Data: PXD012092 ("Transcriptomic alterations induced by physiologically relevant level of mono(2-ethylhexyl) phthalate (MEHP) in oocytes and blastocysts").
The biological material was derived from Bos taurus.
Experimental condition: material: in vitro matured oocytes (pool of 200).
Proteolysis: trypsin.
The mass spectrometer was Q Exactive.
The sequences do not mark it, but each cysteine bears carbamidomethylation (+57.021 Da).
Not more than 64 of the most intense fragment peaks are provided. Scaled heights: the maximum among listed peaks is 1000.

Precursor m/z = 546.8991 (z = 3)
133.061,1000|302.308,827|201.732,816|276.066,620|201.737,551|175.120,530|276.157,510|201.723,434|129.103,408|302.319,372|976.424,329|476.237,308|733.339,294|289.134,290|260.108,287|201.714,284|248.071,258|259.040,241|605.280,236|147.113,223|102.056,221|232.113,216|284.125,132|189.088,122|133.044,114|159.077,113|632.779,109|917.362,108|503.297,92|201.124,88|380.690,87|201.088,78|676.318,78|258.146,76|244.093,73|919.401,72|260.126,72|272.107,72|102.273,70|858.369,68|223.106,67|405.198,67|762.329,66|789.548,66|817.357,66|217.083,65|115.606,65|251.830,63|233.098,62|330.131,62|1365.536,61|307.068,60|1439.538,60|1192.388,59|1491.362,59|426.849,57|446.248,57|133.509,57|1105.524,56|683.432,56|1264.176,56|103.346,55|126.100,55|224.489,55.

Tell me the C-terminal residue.
Lysine, symbol K.

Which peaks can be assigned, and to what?
147.113 y1, 276.157 y2, 405.198 y3, 476.237 y4, 605.280 y5, 676.318 y6, 733.339 y7, 919.401 y9, 976.424 y10, 632.779 y12^2, 762.329 y14^2, 276.066 b2, 129.103 y1-H2O, 258.146 y2-H2O, 248.071 a2, 244.093 int. GGE, 330.131 int. EAE, 102.056 immonium E, 133.044 immonium C(cam)

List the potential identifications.
DCVCKGGEGAEAEEK, probability 99%

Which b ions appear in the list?
b2.